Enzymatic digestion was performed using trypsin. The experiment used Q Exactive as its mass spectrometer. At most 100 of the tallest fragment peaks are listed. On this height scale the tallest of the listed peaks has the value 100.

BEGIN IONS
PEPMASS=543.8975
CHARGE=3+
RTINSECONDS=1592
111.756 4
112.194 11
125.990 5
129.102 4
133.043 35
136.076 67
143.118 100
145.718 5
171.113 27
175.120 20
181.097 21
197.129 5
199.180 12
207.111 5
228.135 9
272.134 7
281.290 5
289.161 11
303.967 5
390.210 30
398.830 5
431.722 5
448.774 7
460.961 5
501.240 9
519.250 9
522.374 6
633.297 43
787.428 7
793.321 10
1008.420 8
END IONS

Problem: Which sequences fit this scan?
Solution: GIGAYC(+57.02)GGTC(+57.02)NETNR
Confidence in the match: 99%
Could also be: none found

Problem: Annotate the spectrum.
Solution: 133.043 is imm(C(cam)); 136.076 is imm(Y); 143.118 is a2+; 171.113 is b2+; 175.120 is y1+; 228.135 is b3+; 272.134 is y2-NH3+; 289.161 is y2+; 390.210 is y3+; 501.240 is y4-H2O+; 519.250 is y4+; 633.297 is y5+; 793.321 is y6+; 1008.420 is y9+

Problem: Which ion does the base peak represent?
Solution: m/z 143.118 is labelled a2+, which refers to the first 2 residues (GI), charge 1+, minus CO.

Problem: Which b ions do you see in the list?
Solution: b2 and b3.

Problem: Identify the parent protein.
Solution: methylaspartate ammonia-lyase (TPE_1176, S6A3L3, Treponema pedis), residues 352 to 366.

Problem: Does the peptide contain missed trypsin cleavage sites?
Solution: No.